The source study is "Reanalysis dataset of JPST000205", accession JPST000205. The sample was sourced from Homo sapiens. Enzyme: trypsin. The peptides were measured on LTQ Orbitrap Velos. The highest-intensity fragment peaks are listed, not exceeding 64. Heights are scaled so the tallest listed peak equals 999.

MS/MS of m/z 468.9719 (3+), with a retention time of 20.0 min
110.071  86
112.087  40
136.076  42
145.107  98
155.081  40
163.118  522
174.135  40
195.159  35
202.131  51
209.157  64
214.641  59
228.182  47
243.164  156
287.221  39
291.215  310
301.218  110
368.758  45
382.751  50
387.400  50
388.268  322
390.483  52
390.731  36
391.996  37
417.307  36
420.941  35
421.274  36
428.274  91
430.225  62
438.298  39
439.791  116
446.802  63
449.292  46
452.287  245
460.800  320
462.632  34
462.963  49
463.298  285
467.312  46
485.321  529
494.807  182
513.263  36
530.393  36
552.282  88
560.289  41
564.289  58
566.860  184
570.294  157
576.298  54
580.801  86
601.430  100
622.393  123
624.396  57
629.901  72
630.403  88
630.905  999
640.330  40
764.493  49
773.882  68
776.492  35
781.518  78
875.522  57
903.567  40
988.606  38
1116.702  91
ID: (+144.10)-K(+144.10)LAYRPPK(+144.10) - 0.99
Calculated mass: 1403.8978 Da; Precursor mass error: -2.8 ppm; Cleavages seen: 7 of 7; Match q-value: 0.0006; Protein match: Cytochrome c1, heme protein, mitochondrial (CYC1, P08574); Residues whose order the peaks leave open: none
Fragment assignments:
110.071  86 unassigned
112.087  40 R-NH3 immonium
136.076  42 Y immonium
145.107  98 intact tag
155.081  40 unassigned
163.118  522 unassigned
174.135  40 unassigned
195.159  35 unassigned
202.131  51 unassigned
209.157  64 b1++
214.641  59 unassigned
228.182  47 unassigned
243.164  156 y3++
287.221  39 unassigned
291.215  310 y1
301.218  110 b3++
368.758  45 unassigned
382.751  50 b4++
387.400  50 unassigned
388.268  322 y2
390.483  52 unassigned
390.731  36 unassigned
391.996  37 unassigned
417.307  36 b1
420.941  35 unassigned
421.274  36 unassigned
428.274  91 unassigned
430.225  62 unassigned
438.298  39 unassigned
439.791  116 unassigned
446.802  63 unassigned
449.292  46 unassigned
452.287  245 b5-NH3++
460.800  320 b5++
462.632  34 unassigned
462.963  49 unassigned
463.298  285 precursor-NH3+++
467.312  46 y3-H2O
485.321  529 y3
494.807  182 y7++
513.263  36 unassigned
530.393  36 b2
552.282  88 unassigned
560.289  41 unassigned
564.289  58 unassigned
566.860  184 unassigned
570.294  157 unassigned
576.298  54 unassigned
580.801  86 unassigned
601.430  100 b3
622.393  123 unassigned
624.396  57 y4-NH3
629.901  72 unassigned
630.403  88 unassigned
630.905  999 unassigned
640.330  40 unassigned
764.493  49 b4
773.882  68 unassigned
776.492  35 unassigned
781.518  78 unassigned
875.522  57 y6
903.567  40 b5-NH3
988.606  38 y7
1116.702  91 unassigned